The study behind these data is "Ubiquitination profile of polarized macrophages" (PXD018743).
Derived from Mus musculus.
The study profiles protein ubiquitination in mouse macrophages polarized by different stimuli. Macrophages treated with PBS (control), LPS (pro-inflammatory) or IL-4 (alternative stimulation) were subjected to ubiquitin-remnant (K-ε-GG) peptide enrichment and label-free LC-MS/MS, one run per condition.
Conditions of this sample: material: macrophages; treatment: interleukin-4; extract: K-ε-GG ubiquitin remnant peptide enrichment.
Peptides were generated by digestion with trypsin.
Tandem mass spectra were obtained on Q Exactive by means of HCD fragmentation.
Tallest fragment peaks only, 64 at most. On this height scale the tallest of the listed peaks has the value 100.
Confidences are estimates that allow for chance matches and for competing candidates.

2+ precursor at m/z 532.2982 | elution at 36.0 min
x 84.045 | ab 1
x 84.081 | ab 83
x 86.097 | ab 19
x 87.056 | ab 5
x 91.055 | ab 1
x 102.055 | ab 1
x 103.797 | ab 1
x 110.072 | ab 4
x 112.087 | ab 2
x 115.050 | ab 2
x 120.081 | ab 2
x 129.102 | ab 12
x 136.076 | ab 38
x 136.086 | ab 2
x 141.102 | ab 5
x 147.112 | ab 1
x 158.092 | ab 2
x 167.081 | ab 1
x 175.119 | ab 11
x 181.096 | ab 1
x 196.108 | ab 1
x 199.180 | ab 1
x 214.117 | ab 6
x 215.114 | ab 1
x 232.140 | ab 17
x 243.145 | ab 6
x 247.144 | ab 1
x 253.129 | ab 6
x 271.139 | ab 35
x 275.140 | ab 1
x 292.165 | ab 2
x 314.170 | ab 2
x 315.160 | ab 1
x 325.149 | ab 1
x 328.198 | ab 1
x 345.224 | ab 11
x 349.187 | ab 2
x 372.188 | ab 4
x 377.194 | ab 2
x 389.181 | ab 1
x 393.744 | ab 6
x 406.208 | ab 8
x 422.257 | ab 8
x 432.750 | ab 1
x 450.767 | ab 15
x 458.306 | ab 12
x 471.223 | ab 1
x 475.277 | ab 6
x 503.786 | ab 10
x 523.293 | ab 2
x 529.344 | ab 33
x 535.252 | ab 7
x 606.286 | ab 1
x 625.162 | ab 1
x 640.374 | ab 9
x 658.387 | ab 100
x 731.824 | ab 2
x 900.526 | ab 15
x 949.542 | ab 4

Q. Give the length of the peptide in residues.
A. Residue count: 8.

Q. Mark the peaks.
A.
84.05 → immonium E-H2O
86.10 → immonium L/I
102.06 → immonium E
112.09 → immonium R-NH3
136.08 → immonium Y
158.09 → y1-NH3
175.12 → y1
215.11 → y2-NH3
232.14 → y2
314.17 → internal EAL
328.20 → y3-NH3
345.22 → y3
372.19 → internal K(+114.04)E
389.18 → b2-NH3
406.21 → b2
450.77 → y7 2+
458.31 → y4
523.29 → p-H2O 2+
529.34 → y5
535.25 → b3
606.29 → b4
640.37 → y6-H2O
658.39 → y6
900.53 → y7

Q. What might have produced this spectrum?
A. YK(+114.04)EALLGR
Confidence: near certain